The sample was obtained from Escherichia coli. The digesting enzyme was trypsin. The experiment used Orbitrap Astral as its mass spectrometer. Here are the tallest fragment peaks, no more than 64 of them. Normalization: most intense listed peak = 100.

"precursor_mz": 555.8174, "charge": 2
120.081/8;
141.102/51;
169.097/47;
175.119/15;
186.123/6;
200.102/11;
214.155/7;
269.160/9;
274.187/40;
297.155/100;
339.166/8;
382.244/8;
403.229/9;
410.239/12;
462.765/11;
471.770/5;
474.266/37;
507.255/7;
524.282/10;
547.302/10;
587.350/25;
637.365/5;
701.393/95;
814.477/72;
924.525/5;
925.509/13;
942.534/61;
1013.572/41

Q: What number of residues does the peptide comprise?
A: Residue count: 10.

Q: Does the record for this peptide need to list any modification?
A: The answer is no.

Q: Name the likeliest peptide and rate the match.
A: PAQINIAEVR (99%)

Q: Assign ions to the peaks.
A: 297.16 b3 | 701.39 y6 | 814.48 y7 | 942.53 y8 | 141.10 a2 | 169.10 b2 | 1013.57 y9 | 274.19 y2 | 474.27 y4 | 587.35 y5 | 175.12 y1 | 925.51 y8-NH3 | 410.24 b4 | 200.10 AQ internal | 462.77 y8-H2O^2+ | 524.28 b5 | 547.30 prec-NH3^2+ | 269.16 a3 | 403.23 y3 | 382.24 a4 | 507.26 b5-NH3 | 924.53 y8-H2O | 637.37 b6 | 471.77 y8^2+

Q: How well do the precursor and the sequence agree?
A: Taking 555.8169 as the calculated m/z, the error equals +0.8 ppm.

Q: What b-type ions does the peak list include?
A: b2, b3, b4, b5 and b6.

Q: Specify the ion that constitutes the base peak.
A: m/z 297.155: b3, the first 3 residues (PAQ), charge 1+.

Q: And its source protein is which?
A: Small ribosomal subunit protein uS3 (rpsC, P0A7V5), residues 98 to 107.